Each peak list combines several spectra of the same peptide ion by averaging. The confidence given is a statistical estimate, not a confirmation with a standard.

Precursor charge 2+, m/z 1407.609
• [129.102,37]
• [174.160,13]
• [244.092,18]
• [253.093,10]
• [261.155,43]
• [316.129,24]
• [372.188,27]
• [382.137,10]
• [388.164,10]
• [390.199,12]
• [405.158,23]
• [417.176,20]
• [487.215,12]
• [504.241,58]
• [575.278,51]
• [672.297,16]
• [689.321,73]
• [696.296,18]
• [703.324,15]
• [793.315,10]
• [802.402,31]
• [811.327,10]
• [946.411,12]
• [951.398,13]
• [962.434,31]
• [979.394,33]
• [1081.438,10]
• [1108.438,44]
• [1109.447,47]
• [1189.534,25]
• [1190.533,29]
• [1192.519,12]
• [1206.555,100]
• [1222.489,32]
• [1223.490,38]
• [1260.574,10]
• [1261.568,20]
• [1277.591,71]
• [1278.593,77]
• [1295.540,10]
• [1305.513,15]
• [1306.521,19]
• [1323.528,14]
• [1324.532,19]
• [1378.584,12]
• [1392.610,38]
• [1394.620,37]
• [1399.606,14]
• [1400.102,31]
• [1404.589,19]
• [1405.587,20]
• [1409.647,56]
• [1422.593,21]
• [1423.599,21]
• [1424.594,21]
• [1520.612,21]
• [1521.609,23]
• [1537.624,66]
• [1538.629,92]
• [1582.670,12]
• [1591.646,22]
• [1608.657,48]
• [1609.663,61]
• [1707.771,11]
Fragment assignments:
261.16	y2
390.20	y3
504.24	y4
575.28	y5
689.32	y6
802.40	y7
962.43	y8
1206.56	y10
1277.59	y11
1392.61	y12
316.13	b2
417.18	b3
979.39	b7
1108.44	b8
1222.49	b9
1323.53	b10
1422.59	b11
1537.62	b12
1608.66	b13
129.10	y1-H2O
372.19	y3-H2O
487.22	y4-NH3
672.30	y6-NH3
1189.53	y10-NH3
1260.57	y11-NH3
1305.51	b10-H2O
1404.59	b11-H2O
951.40	a7
1295.54	a10
244.09	int. EN
253.09	int. DH
382.14	int. DHE
388.16	int. C[Carbamidomethyl]LN
405.16	int. PFC[Carbamidomethyl]
703.32	int. PFC[Carbamidomethyl]LNA
1109.45	b8 M+1
1190.53	y10-NH3 M+1
1223.49	b9 M+1
1278.59	y11 M+1
1306.52	b10-H2O M+1
1324.53	b10 M+1
1405.59	b11-H2O M+1
1423.60	b11 M+1
1424.59	b11 M+2
1538.63	b12 M+1
1609.66	b13 M+1
Peptide call: WETYFDHENTVDAPFC[Carbamidomethyl]LNANENK, 99%
Mods: carbamidomethylation on C16; Elemental formula: C124H172N32O42S; Monoisotopic mass: 2813.2028 Da; Explained intensity: 82%; Bond coverage: 16 of 22; Source protein: Serpin B12 (SERPINB12, Q96P63); Location: 197-219; Taxon: Homo sapiens; Stretches of unproven order: W1-E2, Y4-H7, P14-F15, N22-K23

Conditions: Derived from Homo sapiens. Fragmentation | HCD.